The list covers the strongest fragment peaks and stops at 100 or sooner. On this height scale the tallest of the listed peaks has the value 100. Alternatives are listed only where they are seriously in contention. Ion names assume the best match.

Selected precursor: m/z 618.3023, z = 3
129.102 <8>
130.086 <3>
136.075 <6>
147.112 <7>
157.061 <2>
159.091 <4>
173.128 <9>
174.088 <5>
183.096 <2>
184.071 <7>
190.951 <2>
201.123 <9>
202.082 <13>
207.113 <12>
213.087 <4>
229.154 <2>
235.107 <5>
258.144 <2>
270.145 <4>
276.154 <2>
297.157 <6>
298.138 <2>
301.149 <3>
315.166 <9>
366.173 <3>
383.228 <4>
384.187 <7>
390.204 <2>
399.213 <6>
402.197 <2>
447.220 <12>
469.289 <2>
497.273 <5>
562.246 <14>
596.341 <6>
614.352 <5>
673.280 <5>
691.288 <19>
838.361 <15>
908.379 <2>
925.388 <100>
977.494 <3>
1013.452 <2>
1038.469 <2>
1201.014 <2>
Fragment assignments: {"129.102": "y1-H2O", "130.086": "y1-NH3", "147.112": "y1", "173.128": "SL-CO internal", "174.088": "a2", "184.071": "b2-H2O", "201.123": "SL internal", "202.082": "b2", "207.113": "SF-CO internal", "235.107": "SF internal", "258.144": "y2-H2O", "276.154": "y2", "297.157": "b3-H2O", "298.138": "b3-NH3", "301.149": "VNS internal", "315.166": "b3", "384.187": "b4-H2O", "402.197": "b4", "447.220": "y4", "497.273": "b5-H2O", "562.246": "y5", "596.341": "b6-H2O", "614.352": "b6", "673.280": "y6-H2O", "691.288": "y6", "838.361": "y7", "925.388": "y8", "1038.469": "y9"}
Interpretation: NSLSLVNSISFEDGNEK
Probability: 98%
Bond coverage: 12 of 16 | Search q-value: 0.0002 | Organism: Flavobacterium johnsoniae | Precursor neutral mass: 1851.885 Da | Order taken from the database: N1-S2, L5-V6, N7-S8, G14-N15

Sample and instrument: Organism: Flavobacterium johnsoniae. The sample: strain: CJ1827 (streptomycin-resistant derivative of ATCC 17061); material: cell lysate; medium: Casitone Yeast Extract (CYE); extract: anti-GFP co-immunoprecipitation after DSSO cross-linking. Proteins were cut into peptides with trypsin. The instrument was Q Exactive Plus. Note that fragments of known charge are reported as if singly charged.